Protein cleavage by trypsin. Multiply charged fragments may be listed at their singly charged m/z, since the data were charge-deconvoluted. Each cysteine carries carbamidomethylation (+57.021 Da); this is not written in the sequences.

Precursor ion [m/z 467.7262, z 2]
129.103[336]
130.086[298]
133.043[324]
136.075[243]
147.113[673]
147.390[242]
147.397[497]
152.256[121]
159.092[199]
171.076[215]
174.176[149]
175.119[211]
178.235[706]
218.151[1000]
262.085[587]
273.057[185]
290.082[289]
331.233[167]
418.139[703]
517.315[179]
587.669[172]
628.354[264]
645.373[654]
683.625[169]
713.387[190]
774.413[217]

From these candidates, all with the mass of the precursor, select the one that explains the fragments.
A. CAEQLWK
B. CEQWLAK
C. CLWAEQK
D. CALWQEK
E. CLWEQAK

Answer B: CEQWLAK.

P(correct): 99%
Fragment annotation: 129.103 -> y1-H2O, 130.086 -> y1-NH3, 133.043 -> a1, 147.113 -> y1, 159.092 -> W immonium, 218.151 -> y2, 262.085 -> a2, 290.082 -> b2, 331.233 -> y3, 418.139 -> b3, 517.315 -> y4, 628.354 -> y5-NH3, 645.373 -> y5, 774.413 -> y6